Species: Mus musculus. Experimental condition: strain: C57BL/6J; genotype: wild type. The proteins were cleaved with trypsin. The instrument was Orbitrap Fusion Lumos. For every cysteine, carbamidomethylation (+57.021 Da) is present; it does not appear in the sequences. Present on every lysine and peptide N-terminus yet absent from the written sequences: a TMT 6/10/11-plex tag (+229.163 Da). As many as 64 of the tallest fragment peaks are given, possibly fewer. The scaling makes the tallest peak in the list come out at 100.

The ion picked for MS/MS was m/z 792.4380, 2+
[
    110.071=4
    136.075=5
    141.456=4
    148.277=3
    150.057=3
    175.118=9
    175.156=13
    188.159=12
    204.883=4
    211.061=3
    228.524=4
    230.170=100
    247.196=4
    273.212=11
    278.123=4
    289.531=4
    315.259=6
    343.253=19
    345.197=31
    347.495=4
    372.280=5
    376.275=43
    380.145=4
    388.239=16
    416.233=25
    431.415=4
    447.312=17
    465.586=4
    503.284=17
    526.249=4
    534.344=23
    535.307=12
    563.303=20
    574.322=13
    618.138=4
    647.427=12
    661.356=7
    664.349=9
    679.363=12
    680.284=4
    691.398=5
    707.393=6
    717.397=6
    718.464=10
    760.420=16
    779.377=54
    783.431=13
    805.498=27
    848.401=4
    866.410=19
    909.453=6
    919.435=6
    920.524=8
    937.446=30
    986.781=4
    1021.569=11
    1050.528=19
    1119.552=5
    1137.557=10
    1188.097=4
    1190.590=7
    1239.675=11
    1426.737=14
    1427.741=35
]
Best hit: DAFTDSALSAK [0.99]
Modified residues: only the fixed ones | Molecular formula: C64[13C]8H116N14[15N]2O23 | Monoisotopic mass: 1582.8608 Da | Intensity explained: 66% | Cleavages seen: 10 of 10 | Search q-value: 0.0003 | Protein: Ataxin-2 (Atxn2, O70305) | Location: 321-331 | Measured neutral mass: 1582.861 Da | Order not shown by the fragments: none
Peak identities:
ion	m/z
whole tag	230.170
b1	345.197
y1	376.275
a2	388.239
b2	416.233
y2	447.312
y3	534.344
a3	535.307
b3	563.303
y4	647.427
b4	664.349
y5	718.464
b5	779.377
precursor-H2O²⁺	783.431
y6	805.498
b6-H2O	848.401
b6	866.410
a7	909.453
b7-H2O	919.435
y7	920.524
b7	937.446
y8	1021.569
b8	1050.528
b9-H2O	1119.552
b9	1137.557
b10-H2O	1190.590
y10	1239.675